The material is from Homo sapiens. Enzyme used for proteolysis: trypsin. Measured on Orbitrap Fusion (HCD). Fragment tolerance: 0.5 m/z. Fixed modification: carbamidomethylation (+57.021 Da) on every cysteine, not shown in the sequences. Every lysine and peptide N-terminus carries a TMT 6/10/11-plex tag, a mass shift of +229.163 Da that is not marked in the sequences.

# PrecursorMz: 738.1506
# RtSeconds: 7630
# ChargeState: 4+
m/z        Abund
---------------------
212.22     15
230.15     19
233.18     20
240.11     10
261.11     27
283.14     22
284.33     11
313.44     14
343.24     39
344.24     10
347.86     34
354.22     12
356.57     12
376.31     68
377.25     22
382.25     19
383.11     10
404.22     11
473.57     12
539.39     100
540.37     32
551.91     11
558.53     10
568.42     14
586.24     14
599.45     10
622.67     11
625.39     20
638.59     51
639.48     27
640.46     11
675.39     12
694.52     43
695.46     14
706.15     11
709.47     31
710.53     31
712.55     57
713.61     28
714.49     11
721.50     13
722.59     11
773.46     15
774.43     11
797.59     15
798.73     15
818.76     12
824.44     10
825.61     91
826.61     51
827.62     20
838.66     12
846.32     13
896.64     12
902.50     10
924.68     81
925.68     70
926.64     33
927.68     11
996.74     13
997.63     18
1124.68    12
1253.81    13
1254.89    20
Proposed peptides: {"LPQGSLVPYMPNAVEQASEAVYK": "secure"}
PTMs: only the fixed ones
Elemental formula: C128[13C]8H215N29[15N]2O39S
Monoisotopic mass: 2948.5723 Da
Error: +0.3 ppm
Share of listed intensity explained: 52%
Cleavages seen: 13 of 22
Observed mass: 2948.573 Da
Labelled peaks: 376.31 = y1 +K, 539.39 = y2 +Y, 638.59 = y3 +V, 709.47 = y4 +A, 838.66 = y5 +E, 996.74 = y7 +AS, 1124.68 = y8 +Q, 1253.81 = y9 +E, 343.24 = b1 +L, 568.42 = b3 +PQ, 625.39 = b4 +G, 825.61 = b6 +SL, 924.68 = b7 +V, 694.52 = b5-H2O, 797.59 = a6, 896.64 = a7, 712.55 = b5 or y11 2+, 377.25 = y1 13C, 639.48 = y3 13C, 695.46 = b5-H2O 13C, 826.61 = b6 13C